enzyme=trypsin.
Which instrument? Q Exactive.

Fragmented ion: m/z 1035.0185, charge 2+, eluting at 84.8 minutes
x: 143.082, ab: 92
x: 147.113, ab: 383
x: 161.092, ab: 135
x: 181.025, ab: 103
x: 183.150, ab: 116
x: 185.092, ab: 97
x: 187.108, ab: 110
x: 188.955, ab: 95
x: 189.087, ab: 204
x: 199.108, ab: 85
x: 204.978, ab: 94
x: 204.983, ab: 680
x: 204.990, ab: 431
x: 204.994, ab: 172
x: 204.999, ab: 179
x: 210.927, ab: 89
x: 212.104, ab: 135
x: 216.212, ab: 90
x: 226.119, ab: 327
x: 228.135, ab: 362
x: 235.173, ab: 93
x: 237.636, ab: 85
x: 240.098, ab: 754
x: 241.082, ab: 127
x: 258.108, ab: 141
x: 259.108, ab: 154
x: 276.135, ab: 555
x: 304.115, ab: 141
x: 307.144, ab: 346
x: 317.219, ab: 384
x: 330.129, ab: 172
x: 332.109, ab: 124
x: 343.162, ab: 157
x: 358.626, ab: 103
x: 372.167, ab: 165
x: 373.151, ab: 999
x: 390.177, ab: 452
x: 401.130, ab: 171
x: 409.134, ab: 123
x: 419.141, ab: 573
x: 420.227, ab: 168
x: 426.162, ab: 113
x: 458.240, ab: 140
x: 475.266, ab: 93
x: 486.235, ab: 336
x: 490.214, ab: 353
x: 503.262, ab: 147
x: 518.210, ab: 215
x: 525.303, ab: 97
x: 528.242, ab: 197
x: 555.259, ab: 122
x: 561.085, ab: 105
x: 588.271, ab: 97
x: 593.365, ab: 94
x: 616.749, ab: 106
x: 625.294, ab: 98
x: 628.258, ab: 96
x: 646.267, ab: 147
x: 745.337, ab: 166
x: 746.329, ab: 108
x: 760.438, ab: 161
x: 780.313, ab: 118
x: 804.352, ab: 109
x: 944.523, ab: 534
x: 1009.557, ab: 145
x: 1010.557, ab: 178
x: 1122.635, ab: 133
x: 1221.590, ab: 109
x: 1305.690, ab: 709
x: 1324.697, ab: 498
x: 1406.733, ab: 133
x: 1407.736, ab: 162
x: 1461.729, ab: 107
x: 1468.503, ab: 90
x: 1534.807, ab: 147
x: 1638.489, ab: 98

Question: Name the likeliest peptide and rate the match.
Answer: STDDVQVSDISLTDYIAVK [0.99]

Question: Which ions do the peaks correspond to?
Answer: y1 (147.113), a2 (161.092), b2 (189.087), b3 (304.115), y3 (317.219), int. DDV (330.129), int. TDD (332.109), int. DVQ (343.162), b4-H2O (401.130), b4 (419.141), a5 (490.214), b5 (518.210), y5 (593.365), b6-H2O (628.258), b6 (646.267), b7 (745.337), y9 (1009.557), y9+i (1010.557), y10 (1122.635), y12 (1324.697), y13-NH3 (1406.733), y13-NH3+i (1407.736), y14-NH3 (1534.807)

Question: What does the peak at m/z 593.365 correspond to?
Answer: m/z 593.365 corresponds to y5, i.e. the last 5 residues (YIAVK), charge 1+.

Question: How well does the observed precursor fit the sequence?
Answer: Error in ppm: +0.6 (calculated m/z 1035.0179).